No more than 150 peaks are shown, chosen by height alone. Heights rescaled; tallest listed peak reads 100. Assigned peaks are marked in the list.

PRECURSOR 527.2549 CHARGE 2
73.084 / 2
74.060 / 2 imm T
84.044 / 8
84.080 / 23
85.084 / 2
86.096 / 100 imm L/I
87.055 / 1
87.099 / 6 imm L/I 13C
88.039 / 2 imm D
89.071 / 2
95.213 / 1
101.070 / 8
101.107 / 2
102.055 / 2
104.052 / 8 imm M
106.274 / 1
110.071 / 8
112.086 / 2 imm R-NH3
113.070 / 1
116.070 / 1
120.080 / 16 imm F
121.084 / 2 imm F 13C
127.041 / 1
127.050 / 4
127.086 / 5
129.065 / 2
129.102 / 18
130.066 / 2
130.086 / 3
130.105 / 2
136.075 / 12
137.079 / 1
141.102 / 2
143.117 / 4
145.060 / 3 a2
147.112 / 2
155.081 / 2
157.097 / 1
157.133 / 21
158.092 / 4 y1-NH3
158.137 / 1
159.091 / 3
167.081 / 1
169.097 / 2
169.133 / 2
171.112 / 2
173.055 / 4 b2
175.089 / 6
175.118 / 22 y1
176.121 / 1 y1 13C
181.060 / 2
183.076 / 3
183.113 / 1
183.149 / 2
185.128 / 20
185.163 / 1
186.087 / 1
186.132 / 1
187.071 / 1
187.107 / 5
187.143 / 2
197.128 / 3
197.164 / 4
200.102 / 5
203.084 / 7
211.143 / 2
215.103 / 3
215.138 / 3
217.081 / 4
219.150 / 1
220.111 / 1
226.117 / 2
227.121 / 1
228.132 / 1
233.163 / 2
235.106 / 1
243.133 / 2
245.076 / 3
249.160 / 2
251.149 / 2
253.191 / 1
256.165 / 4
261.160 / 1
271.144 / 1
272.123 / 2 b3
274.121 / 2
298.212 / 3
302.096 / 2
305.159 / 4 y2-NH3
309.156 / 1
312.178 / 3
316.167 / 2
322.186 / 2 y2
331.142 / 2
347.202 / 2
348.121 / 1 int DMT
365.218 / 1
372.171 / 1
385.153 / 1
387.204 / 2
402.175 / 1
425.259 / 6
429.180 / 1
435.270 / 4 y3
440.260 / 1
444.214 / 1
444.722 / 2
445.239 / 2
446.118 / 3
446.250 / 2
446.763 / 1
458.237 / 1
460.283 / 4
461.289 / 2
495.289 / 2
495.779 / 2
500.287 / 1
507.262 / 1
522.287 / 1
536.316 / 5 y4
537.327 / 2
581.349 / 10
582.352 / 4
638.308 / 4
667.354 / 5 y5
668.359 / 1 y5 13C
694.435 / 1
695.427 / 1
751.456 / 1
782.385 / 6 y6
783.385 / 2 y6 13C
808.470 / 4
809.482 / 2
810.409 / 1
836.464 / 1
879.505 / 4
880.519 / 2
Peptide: GDVDMTIFR (95%)
PTMs: none
Elemental formula: C45H72N12O15S
Calculated mass: 1052.4961 Da
Share of listed intensity explained: 37%
Cleavages seen: 7 of 8
Measured neutral mass: 1052.495 Da

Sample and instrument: The protease used was trypsin. Fragmentation by HCD; spectra measured on Q Exactive.